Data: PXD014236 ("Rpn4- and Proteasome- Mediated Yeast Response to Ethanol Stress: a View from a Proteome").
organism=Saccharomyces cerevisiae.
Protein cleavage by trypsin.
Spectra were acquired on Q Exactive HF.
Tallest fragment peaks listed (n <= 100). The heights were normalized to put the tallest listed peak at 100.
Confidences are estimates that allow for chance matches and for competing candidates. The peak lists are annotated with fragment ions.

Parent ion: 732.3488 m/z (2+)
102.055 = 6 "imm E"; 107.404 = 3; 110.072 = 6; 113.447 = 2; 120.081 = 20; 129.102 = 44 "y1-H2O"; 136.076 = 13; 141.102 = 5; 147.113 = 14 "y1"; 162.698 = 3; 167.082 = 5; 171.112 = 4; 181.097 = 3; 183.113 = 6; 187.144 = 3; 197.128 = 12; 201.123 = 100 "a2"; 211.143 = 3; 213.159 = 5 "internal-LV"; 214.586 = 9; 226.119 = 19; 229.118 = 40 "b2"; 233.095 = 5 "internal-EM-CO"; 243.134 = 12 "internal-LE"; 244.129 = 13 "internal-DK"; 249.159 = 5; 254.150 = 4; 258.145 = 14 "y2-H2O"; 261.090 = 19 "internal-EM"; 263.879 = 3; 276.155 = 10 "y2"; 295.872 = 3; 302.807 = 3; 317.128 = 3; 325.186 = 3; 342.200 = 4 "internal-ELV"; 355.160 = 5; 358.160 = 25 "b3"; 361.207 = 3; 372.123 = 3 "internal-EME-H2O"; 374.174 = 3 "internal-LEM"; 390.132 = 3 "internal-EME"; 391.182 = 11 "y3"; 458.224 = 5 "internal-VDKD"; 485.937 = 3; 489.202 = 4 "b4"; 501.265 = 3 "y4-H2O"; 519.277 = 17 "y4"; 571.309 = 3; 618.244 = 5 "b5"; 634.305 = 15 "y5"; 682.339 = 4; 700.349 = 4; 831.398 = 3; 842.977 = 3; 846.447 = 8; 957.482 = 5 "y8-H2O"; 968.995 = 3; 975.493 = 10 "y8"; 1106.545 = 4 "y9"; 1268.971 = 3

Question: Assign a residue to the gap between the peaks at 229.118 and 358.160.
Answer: Here the gap is 129.042, a match for glutamate (E) with its residue mass of 129.043.

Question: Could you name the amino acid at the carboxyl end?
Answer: Residue: lysine (K).

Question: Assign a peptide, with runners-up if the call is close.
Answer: DLEMELVDKDEK
Probability: 99%

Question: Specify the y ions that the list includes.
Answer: y1, y2, y3, y4, y5, y8 and y9.

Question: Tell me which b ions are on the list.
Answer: b2, b3, b4 and b5.

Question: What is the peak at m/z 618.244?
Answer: For m/z 618.244, the assignment is b5: the first 5 residues (DLEME), charge 1+.

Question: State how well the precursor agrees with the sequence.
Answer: With a calculated m/z of 732.3503, the error comes to -2.1 ppm.